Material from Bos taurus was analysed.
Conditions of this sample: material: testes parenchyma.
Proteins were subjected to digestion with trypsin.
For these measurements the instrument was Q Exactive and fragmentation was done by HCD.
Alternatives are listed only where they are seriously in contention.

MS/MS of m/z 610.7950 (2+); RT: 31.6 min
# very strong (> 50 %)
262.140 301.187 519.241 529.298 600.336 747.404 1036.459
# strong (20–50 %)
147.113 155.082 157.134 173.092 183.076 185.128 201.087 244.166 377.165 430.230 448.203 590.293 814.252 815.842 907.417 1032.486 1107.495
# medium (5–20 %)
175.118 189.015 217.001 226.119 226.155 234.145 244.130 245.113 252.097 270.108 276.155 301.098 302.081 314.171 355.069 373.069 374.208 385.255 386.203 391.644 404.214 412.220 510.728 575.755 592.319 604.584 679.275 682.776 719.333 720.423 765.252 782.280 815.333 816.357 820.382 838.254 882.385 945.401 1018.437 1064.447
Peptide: IAESTEWQEK [confident, 99%]
Elemental formula: C53H81N13O20 | Theoretical neutral mass: 1219.5721 Da | Precursor error: +2.8 ppm | Share of listed intensity explained: 24% | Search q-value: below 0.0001 | Organism: Bos taurus | Order taken from the database: none
Marked peaks: 147.113 (y1), 157.134 (a2), 185.128 (b2), 276.155 (y2), 314.171 (b3), 386.203 (y3-H2O), 404.214 (y3), 590.293 (y4), 719.333 (y5), 820.382 (y6), 907.417 (y7), 1036.459 (y8), 1107.495 (y9)